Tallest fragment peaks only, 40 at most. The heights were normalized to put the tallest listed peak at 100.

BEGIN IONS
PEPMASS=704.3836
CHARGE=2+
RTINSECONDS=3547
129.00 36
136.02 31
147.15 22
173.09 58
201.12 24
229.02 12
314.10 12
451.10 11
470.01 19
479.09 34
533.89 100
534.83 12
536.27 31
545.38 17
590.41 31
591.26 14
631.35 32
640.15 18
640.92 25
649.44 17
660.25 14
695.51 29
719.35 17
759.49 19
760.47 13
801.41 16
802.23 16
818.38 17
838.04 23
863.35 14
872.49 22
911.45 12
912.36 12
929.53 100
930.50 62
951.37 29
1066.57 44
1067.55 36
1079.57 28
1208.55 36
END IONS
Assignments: {"147.15": "y1 +K", "545.38": "y4 +RLE", "660.25": "y5 +D", "759.49": "y6 +V", "872.49": "y7 +L", "929.53": "y8 +G", "1066.57": "y9 +H", "533.89": "y9^2", "590.41": "y10^2 +I", "229.02": "b2 +(+42.01)-AD", "479.09": "b4 +IH", "536.27": "b5 +G", "649.44": "b6 +L", "863.35": "b8 +VD", "129.00": "y1-H2O", "911.45": "y8-H2O", "201.12": "a2", "314.10": "a3", "631.35": "b6-H2O or b11^2", "695.51": "precursor-H2O^2", "930.50": "y8 M+1", "1067.55": "y9 M+1"}
Match: (+42.01)-ADIHGLVDRLEK
How sure: 99%
PTMs: acetylation on the N-terminus
Theoretical neutral mass: 1406.7518 Da
Precursor error: +0.6 ppm
Explained intensity: 65%
Backbone bonds with an ion: 8 of 11
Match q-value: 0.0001
Neutral mass: 1406.753 Da
Order not shown by the fragments: A1-D2, R9-E11

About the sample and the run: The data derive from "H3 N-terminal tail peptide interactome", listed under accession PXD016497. Material from Xenopus laevis was analysed. Sample details: material: egg extract; extract: biotinylated H3.3 N-terminal tail peptide pull-down, streptavidin beads. Cleavage enzyme: trypsin. Acquired on Orbitrap Fusion with HCD. Low-resolution MS/MS; allow 0.5 m/z on fragment masses.